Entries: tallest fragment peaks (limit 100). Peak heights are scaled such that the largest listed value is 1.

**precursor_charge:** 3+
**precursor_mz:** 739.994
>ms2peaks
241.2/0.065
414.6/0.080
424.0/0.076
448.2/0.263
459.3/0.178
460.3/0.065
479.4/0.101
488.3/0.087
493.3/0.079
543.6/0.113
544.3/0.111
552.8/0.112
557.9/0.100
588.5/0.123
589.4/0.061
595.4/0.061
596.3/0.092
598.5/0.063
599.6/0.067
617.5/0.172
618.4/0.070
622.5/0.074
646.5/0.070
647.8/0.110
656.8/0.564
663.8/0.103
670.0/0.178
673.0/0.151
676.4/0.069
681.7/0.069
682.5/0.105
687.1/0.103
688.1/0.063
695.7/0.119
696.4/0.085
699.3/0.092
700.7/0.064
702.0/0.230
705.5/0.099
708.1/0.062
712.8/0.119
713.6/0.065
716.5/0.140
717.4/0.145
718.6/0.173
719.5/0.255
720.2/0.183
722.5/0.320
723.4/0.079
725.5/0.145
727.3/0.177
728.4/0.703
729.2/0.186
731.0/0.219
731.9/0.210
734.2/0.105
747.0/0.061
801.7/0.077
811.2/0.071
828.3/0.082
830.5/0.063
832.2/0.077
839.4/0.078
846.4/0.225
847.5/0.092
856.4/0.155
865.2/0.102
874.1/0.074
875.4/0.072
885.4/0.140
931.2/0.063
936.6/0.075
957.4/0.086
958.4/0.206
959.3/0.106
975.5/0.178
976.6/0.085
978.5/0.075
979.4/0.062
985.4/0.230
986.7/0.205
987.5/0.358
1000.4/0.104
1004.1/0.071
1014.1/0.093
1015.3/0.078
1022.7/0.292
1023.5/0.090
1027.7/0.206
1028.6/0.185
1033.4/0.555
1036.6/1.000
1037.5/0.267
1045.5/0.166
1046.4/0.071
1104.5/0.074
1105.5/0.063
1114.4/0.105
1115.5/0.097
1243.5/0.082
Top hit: NPTREEEEEEEEEERGVK (99%)
Molecular formula: C88H140N26O41
Matched intensity: 32%
Bond coverage: 13 of 17
Measured neutral mass: 2216.960 Da
Order not fixed by the main ion series: N1-P2, T3-R4, R15-V17
Peak identities: b17(2+) 1036.6 | b8 985.4 | y7 846.4 | b15(2+) or y8-17 958.4 | y8 975.5 | y4 459.3 | b6 727.3 | y10(2+) 617.5 | b7 856.4 | y6 717.4 | y5 588.5 | y9(2+) 552.8 | precursor-18(3+) 734.2 | b9 1114.4 | b11(2+) 687.1 | b9(2+) 557.9 | y7 isotope 847.5 | a6 or y6-18 699.3 | y8(2+) 488.3 | y8-18 or a8 957.4 | y8 isotope 976.6 | b10 1243.5 | b8(2+) 493.3 | b7-17 839.4 | y9 1104.5 | b10(2+) 622.5 | y14(2+) 875.4 | y16(2+) 1004.1 | y11(2+) 681.7 | y4 isotope 460.3 | b5 598.5 | y9 isotope 1105.5 | y5 isotope 589.4

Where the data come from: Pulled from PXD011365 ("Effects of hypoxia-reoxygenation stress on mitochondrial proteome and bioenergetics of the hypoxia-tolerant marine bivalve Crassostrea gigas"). This sample is of Magallana gigas origin. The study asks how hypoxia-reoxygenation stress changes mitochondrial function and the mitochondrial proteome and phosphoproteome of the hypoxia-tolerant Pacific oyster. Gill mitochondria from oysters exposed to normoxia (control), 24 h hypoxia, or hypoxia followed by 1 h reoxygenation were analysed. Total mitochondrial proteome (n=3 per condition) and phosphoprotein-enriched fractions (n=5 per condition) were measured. Sample details: material: gill mitochondria; extract: phosphoprotein-enriched mitochondrial proteins. Cleavage enzyme: trypsin. Fragment tolerance: 0.5 m/z.